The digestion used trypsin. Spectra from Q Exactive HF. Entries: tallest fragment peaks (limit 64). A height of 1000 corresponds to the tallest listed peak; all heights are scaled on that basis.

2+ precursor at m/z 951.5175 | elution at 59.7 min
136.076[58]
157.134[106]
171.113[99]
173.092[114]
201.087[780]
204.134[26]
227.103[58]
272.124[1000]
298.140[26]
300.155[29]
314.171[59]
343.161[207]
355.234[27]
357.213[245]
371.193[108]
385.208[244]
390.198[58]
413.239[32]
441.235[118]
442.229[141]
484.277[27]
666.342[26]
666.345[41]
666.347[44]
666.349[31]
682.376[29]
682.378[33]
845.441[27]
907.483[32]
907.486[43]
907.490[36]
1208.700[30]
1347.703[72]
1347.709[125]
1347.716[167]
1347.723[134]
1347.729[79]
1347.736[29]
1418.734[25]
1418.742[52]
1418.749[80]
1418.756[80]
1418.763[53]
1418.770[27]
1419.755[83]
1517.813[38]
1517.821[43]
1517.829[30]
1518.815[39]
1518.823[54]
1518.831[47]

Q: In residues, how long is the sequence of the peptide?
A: The peptide is 18 residues long.

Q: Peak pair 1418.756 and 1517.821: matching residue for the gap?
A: The gap comes to 99.065. The residue that fits is valine (V), residue mass 99.068.

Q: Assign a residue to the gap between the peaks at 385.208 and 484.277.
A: The observed gap, 99.069, agrees with the residue mass of valine (V), 99.068.

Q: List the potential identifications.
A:
- AEAIVAPTELLQYLGQ[Deamidated]GK (95%)

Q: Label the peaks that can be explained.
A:
mz,ion
136.076,Imm-Y
171.113,internal-VA
173.092,a(2)
201.087,b(2)
204.134,y(2)
272.124,b(3)
300.155,internal-LGQ[Deamidated]
314.171,internal-EAI
355.234,internal-LLQ
357.213,a(4)
385.208,b(4)
390.198,y(4)
413.239,internal-EAIV
441.235,internal-PTEL
484.277,b(5)
666.345,y(6)
682.376,internal-PTELLQ
907.483,y(17)-NH3 2+
907.490,y(8)
1347.716,y(12)
1418.756,y(13)
1419.755,y(13) iso1
1517.821,y(14)
1518.815,y(14) iso1
1518.823,y(14) iso1

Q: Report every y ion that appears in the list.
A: y2, y4, y6, y8, y12, y13 and y14.

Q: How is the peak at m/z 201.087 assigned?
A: It is b(2) at m/z 201.087: the first 2 residues (AE), charge 1+.

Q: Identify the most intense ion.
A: The peak at m/z 272.124 is b(3): the first 3 residues (AEA), charge 1+.

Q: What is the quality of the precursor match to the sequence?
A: The calculated m/z equals 951.5146; accordingly, the error equals +3.1 ppm.